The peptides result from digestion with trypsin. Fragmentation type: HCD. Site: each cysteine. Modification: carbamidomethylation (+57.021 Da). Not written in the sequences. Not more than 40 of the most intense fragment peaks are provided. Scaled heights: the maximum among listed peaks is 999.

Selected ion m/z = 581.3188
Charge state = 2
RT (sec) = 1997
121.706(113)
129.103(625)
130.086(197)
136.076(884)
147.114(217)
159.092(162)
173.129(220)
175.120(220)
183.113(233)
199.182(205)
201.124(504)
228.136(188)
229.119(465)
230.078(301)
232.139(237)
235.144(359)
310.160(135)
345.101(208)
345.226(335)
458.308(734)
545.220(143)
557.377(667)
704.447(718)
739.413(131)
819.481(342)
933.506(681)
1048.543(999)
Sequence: IDNDFVLLGR 99%
Formula: C52H84N14O16
Theoretical neutral mass: 1160.6190 Da
Error: +3.5 ppm
Share of listed intensity explained: 61%
Observed mass: 1160.623 Da
Residues the ladder does not order: none
Annotation: y1 = 175.12, a2 = 201.12, b2 = 229.12, DN internal = 230.08, y2 = 232.14, y3 = 345.23, y4 = 458.31, y5 = 557.38, y6 = 704.45, y7 = 819.48, y8 = 933.51, y9 = 1048.54